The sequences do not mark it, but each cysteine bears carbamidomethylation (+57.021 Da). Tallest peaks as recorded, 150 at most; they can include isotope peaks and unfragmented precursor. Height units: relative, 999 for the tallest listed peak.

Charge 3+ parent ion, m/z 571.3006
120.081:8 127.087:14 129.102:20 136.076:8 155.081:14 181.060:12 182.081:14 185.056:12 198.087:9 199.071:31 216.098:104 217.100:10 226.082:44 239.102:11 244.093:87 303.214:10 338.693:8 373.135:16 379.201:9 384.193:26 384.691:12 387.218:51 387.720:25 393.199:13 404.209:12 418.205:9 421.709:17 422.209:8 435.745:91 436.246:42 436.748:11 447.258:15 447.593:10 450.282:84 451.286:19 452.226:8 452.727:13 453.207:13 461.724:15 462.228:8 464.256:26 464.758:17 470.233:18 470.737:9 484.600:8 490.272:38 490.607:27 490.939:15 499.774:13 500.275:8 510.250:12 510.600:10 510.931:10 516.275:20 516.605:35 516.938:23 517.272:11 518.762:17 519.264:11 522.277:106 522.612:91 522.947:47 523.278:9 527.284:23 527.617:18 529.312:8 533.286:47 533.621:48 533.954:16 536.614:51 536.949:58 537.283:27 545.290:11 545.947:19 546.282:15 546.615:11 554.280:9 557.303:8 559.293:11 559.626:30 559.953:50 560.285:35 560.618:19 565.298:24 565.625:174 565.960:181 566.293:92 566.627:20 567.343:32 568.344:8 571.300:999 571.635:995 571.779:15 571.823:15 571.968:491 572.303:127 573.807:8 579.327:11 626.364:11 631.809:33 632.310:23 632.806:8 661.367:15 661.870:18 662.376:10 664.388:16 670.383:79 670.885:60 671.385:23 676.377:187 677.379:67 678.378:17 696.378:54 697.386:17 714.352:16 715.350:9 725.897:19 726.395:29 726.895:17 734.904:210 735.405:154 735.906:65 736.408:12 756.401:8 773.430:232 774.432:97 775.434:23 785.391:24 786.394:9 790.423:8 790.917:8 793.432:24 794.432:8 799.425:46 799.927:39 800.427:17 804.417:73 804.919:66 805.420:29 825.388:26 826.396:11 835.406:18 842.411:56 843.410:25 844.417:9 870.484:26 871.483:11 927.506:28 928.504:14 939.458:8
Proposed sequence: NEEGRKAGPPPEKRF
Match confidence: 0.99
Mods: none | Chemical formula: C74H118N24O23 | Theoretical neutral mass: 1710.8802 Da | Precursor mass error: -0.1 ppm | Cleavages seen: 10 of 14 | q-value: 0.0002 | From protein: Heterogeneous nuclear ribonucleoprotein U-like protein 1 (HNRNPUL1, Q9BUJ2) | Protein positions: 595-609 | Precursor neutral mass: 1710.880 Da | Stretches of unproven order: G4-K6, K13-F15
Fragment matches: 571.300 precursor+++; 571.635 precursor+++ iso1; 571.968 precursor+++ iso2; 773.430 y(6); 734.904 y(13)++; 676.377 y(5); 565.960 precursor-NH3+++ iso1; 565.625 precursor-NH3+++; 735.405 y(13)++ iso1; 572.303 precursor+++ iso3; 216.098 a(2); 774.432 y(6) iso1; 566.293 precursor-NH3+++ iso2; 435.745 y(7)++; 244.093 b(2); 450.282 y(3); 670.383 y(12)++; 677.379 y(5) iso1; 735.906 y(13)++ iso2; 670.885 y(12)++ iso1; 842.411 b(8); 387.218 y(6)++; 533.621 y(14)+++ iso1; 533.286 y(14)+++; 799.425 y(14)++; 226.082 b(2)-H2O; 436.246 y(7)++ iso1; 799.927 y(14)++ iso1; 490.272 y(13)+++; 631.809 b(12)++; 726.395 y(13)-NH3++; 927.506 y(8); 490.607 y(13)+++ iso1; 870.484 y(7); 384.193 b(7)-H2O++; 825.388 b(8)-NH3; 464.256 y(8)++; 387.720 y(6)++ iso1; 843.410 b(8) iso1; 565.298 precursor-H2O+++; 785.391 b(7); 632.310 b(12)++ iso1; 775.434 y(6) iso2; 671.385 y(12)++ iso2; 566.627 precursor-NH3+++ iso3; 725.897 y(13)-H2O++; 451.286 y(3) iso1; 661.870 y(12)-NH3++; 470.233 b(9)++; 518.762 b(10)++; 800.427 y(14)++ iso2; 421.709 b(8)++; 678.378 y(5) iso2; 464.758 y(8)++ iso1; 726.895 y(13)-NH3++ iso1; 373.135 b(3); 714.352 b(6); 533.954 y(14)+++ iso2; 461.724 b(9)-NH3++; 447.258 y(12)+++; 490.939 y(13)+++ iso2; 928.504 y(8) iso1; 127.087 int. GP-CO; 155.081 int. GP; 499.774 y(9)++; 393.199 b(7)++; 736.408 y(13)++ iso3; 510.250 b(10)-NH3++; 384.691 b(7)-H2O++ iso1; 519.264 b(10)++ iso1; 871.483 y(7) iso1; 436.748 y(7)++ iso2; 826.396 b(8)-NH3 iso1; 579.327 y(4); 217.100 a(2) iso1; 662.376 y(12)-NH3++ iso1; 447.593 y(12)+++ iso1; 470.737 b(9)++ iso1; 715.350 b(6) iso1; 844.417 b(8) iso2; 786.394 b(7) iso1; 462.228 b(9)-NH3++ iso1; 756.401 y(6)-NH3; 120.081 F immonium; 790.423 y(14)-H2O++; 500.275 y(9)++ iso1; 632.806 b(12)++ iso2; 422.209 b(8)++ iso1; 939.458 b(9); 338.693 y(5)++

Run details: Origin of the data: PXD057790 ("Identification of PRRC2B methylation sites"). The origin of the sample is Homo sapiens. Anti-HA immunoprecipitation from HEK 293T cells; S-trap digestion with chymotrypsin, reduction and alkylation, Oasis HLB cleanup; nanoAcquity nanoLC on Q Exactive Plus, DDA Top10; Proteome Discoverer search for arginine methylation. Protein digestion was performed with chymotrypsin. These are HCD spectra.